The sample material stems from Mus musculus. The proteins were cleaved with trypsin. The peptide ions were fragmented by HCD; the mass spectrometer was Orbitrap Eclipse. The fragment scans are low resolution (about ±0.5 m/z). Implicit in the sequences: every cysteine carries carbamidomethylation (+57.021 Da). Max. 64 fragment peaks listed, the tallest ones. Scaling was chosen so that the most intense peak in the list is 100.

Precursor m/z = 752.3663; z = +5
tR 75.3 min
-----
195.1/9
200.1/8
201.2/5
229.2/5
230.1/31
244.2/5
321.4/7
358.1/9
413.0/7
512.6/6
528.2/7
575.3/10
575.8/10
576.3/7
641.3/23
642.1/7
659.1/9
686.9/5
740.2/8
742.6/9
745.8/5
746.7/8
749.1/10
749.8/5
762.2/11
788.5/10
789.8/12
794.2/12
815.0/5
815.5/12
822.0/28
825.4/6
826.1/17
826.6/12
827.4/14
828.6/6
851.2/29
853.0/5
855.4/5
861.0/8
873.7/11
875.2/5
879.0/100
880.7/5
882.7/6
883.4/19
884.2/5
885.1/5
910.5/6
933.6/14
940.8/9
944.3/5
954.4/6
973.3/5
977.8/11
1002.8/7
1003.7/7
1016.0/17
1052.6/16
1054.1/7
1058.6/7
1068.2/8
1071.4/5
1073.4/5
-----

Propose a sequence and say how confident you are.
TQQVEQDMFAHPYQYELDHFTPPQSVLQRPK (0.99)

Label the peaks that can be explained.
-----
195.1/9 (n/a)
200.1/8 (n/a)
201.2/5 (n/a)
229.2/5 (n/a)
230.1/31 (b2)
244.2/5 (y2)
321.4/7 (n/a)
358.1/9 (b3)
413.0/7 (n/a)
512.6/6 (n/a)
528.2/7 (y4)
575.3/10 (y10++)
575.8/10 (n/a)
576.3/7 (n/a)
641.3/23 (y5)
642.1/7 (n/a)
659.1/9 (n/a)
686.9/5 (n/a)
740.2/8 (n/a)
742.6/9 (n/a)
745.8/5 (n/a)
746.7/8 (n/a)
749.1/10 (n/a)
749.8/5 (n/a)
762.2/11 (n/a)
788.5/10 (b13++)
789.8/12 (n/a)
794.2/12 (n/a)
815.0/5 (n/a)
815.5/12 (n/a)
822.0/28 (n/a)
825.4/6 (y14++)
826.1/17 (n/a)
826.6/12 (n/a)
827.4/14 (n/a)
828.6/6 (n/a)
851.2/29 (n/a)
853.0/5 (n/a)
855.4/5 (n/a)
861.0/8 (n/a)
873.7/11 (n/a)
875.2/5 (n/a)
879.0/100 (n/a)
880.7/5 (n/a)
882.7/6 (n/a)
883.4/19 (n/a)
884.2/5 (n/a)
885.1/5 (n/a)
910.5/6 (n/a)
933.6/14 (y23+++ or b15++)
940.8/9 (n/a)
944.3/5 (n/a)
954.4/6 (n/a)
973.3/5 (n/a)
977.8/11 (n/a)
1002.8/7 (n/a)
1003.7/7 (n/a)
1016.0/17 (n/a)
1052.6/16 (y9)
1054.1/7 (n/a)
1058.6/7 (n/a)
1068.2/8 (n/a)
1071.4/5 (n/a)
1073.4/5 (n/a)
-----

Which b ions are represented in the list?
b2, b3 and b13.

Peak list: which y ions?
y2, y4, y5, y9, y10 and y14.